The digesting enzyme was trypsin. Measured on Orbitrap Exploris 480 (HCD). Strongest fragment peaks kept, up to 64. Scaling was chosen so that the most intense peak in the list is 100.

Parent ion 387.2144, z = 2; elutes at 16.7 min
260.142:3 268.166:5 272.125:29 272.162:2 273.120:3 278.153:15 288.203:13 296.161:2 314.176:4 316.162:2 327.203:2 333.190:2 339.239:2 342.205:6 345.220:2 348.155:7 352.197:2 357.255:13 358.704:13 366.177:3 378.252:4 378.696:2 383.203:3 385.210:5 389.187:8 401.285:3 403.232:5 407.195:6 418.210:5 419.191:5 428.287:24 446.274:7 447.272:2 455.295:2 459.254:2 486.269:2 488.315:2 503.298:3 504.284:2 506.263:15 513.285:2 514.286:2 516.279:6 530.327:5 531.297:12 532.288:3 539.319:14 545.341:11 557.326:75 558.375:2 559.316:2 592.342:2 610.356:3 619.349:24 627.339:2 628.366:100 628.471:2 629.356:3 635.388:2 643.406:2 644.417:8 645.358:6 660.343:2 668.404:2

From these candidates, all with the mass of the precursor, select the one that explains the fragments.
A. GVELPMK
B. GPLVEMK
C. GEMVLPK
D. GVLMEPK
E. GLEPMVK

B (GPLVEMK).

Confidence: firm, 98%
Peak identities: {"y2-H2O": 260.142, "b3": 268.166, "y2": 278.153, "y6^2": 358.704, "y3-H2O": 389.187, "y3": 407.195, "y4": 506.263, "y5": 619.349}